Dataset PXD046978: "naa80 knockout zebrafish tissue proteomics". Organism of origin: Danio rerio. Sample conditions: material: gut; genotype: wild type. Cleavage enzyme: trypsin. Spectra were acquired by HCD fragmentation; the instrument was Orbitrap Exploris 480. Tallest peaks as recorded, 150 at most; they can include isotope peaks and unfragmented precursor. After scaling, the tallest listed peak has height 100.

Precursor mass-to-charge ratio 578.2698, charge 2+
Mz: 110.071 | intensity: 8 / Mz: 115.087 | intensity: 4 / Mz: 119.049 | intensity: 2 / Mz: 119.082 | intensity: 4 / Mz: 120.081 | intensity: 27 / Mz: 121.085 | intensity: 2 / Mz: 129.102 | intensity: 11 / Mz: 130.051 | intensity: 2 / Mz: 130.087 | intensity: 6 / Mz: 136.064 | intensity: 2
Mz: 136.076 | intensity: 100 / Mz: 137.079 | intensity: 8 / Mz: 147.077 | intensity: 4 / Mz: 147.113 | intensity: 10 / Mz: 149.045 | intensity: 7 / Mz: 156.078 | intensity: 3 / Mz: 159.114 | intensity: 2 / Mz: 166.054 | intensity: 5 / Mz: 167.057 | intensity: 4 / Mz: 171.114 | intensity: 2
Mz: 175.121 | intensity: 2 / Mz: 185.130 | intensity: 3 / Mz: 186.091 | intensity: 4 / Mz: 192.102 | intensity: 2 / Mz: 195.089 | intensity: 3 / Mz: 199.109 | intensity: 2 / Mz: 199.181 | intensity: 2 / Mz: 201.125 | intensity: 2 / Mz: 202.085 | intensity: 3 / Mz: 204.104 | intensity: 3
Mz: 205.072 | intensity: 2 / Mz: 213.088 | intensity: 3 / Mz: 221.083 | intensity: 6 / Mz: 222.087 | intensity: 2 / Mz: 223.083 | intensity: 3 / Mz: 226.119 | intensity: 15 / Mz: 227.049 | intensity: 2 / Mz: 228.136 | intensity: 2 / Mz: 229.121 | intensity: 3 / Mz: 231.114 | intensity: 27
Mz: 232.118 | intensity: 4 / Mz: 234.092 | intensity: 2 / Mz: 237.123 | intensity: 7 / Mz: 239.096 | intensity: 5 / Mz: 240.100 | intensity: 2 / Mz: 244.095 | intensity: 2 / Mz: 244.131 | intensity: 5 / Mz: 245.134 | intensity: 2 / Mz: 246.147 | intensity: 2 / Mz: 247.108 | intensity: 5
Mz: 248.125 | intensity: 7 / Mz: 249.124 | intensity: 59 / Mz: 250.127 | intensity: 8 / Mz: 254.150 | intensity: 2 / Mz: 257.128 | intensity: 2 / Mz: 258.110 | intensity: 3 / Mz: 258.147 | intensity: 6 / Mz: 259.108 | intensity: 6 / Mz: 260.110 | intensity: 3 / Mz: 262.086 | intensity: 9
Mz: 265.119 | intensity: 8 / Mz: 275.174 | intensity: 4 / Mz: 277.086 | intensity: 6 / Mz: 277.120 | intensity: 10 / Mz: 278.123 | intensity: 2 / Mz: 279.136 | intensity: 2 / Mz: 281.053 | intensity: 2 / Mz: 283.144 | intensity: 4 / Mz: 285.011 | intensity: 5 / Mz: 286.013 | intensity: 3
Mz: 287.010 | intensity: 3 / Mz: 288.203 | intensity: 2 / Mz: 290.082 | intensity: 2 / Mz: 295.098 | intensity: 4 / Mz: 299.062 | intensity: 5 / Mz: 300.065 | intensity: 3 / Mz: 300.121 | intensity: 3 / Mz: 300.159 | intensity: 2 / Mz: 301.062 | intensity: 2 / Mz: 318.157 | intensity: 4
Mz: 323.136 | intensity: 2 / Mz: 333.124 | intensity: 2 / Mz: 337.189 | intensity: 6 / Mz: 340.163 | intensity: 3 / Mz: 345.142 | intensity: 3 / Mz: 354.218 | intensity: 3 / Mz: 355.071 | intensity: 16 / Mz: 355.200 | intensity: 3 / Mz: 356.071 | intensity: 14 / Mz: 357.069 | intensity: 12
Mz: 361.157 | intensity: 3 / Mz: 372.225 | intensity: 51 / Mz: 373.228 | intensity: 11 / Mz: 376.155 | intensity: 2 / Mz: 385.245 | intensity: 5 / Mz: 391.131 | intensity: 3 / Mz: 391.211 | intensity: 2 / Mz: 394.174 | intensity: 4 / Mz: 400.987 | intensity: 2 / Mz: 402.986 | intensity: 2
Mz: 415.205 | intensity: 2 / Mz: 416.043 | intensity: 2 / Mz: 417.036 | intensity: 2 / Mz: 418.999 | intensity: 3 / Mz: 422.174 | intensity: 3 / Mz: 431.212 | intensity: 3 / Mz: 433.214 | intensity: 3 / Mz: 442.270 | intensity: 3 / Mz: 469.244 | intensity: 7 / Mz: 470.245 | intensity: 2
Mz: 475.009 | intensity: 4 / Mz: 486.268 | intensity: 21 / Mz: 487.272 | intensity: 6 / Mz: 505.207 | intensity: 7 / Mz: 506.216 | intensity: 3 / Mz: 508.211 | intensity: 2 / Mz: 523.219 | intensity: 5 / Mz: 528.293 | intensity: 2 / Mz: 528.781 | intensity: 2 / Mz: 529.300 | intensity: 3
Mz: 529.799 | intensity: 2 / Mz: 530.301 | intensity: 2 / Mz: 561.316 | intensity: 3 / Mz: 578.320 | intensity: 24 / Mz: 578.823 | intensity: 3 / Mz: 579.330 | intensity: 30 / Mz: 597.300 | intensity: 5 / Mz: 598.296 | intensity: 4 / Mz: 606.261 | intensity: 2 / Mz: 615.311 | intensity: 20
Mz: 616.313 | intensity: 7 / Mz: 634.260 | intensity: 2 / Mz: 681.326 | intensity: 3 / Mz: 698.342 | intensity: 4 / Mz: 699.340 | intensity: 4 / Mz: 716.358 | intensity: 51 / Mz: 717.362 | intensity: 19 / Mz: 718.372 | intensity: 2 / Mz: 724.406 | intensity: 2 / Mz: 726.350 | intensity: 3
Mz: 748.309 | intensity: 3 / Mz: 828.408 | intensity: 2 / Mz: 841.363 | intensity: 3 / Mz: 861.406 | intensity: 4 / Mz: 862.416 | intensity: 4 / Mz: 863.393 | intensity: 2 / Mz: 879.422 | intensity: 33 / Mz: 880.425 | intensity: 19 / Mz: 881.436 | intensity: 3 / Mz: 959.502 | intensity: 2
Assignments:
ion	m/z
y1	147.11
y2	275.17
y3	372.23
y4	486.27
y5	615.31
y6	716.36
y7	879.42
b2	277.12
y1-H2O	129.10
y1-NH3	130.09
y2-NH3	258.15
y3-NH3	355.20
y4-NH3	469.24
y5-H2O	597.30
y6-H2O	698.34
y7-H2O	861.41
y7-H2O++	431.21
b2-H2O	259.11
b3-H2O	422.17
b4-H2O	523.22
a2	249.12
int PQ	226.12
int YT-CO	237.12
int EN	244.10
int YT-H2O	247.11
int YT	265.12
int NPQ	340.16
int TEN	345.14
imm(F)	120.08
imm(Y)	136.08
imm(F) isotope	121.09
imm(Y) isotope	137.08
a2 isotope	250.13
b2 isotope	278.12
y3 isotope	373.23
y4-NH3 isotope	470.25
y4 isotope	487.27
y5 isotope	616.31
y6 isotope	717.36
y6 2nd isotope	718.37
y7-H2O isotope	862.42
y7 isotope	880.43
y7 2nd isotope	881.44
Sequence: EFYTENPQK - high, 99%
PTMs: none; Error: +0.6 ppm; Explained intensity: 58%; From protein: Aldehyde dehydrogenase family 3 member A2b isoform X1 (aldh3a2b, A0AC58I8M7); Residues: 270-278; Taxon: Danio rerio; Observed mass: 1154.525 Da; Stretches of unproven order: E1-F2